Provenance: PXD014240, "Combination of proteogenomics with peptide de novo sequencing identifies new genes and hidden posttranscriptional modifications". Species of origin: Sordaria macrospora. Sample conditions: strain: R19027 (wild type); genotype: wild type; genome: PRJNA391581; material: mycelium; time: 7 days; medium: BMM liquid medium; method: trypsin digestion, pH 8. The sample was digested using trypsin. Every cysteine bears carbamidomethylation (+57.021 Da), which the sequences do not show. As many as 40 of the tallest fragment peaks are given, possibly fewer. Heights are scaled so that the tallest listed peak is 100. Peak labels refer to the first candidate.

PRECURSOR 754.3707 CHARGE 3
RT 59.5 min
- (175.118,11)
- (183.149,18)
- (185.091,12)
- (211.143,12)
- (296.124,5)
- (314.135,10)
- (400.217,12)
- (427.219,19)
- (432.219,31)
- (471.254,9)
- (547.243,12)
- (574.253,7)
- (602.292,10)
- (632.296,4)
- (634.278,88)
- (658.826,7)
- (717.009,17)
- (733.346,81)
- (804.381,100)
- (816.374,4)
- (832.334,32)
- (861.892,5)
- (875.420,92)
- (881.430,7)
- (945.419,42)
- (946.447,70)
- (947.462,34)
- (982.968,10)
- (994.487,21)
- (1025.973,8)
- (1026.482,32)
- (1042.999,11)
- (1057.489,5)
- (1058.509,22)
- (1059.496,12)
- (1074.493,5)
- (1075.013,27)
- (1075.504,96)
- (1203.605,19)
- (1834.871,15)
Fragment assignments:
m/z 175.118: y1+
m/z 183.149: a2+
m/z 185.091: int. PS
m/z 211.143: b2+
m/z 296.124: int. PSE-H2O
m/z 314.135: int. PSE
m/z 400.217: int. KEAA
m/z 427.219: b4+
m/z 432.219: y3+
m/z 547.243: y4+
m/z 574.253: int. PSELM[+15.9949]
m/z 602.292: y11++
m/z 634.278: y5+
m/z 733.346: y6+
m/z 804.381: y7+
m/z 816.374: b7+
m/z 875.420: y8+
m/z 945.419: b8+
m/z 946.447: y9+
m/z 1025.973: y18++
m/z 1057.489: y10-H2O+
m/z 1058.509: b9+
m/z 1074.493: y19++
m/z 1075.504: y10+
m/z 1203.605: y11+
m/z 1834.871: y16+
Peptide: IPSELM[+15.9949]EEIKEAAAVSDQER, probability 0.99
Matched intensity: 78%; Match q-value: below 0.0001; Measured neutral mass: 2260.090 Da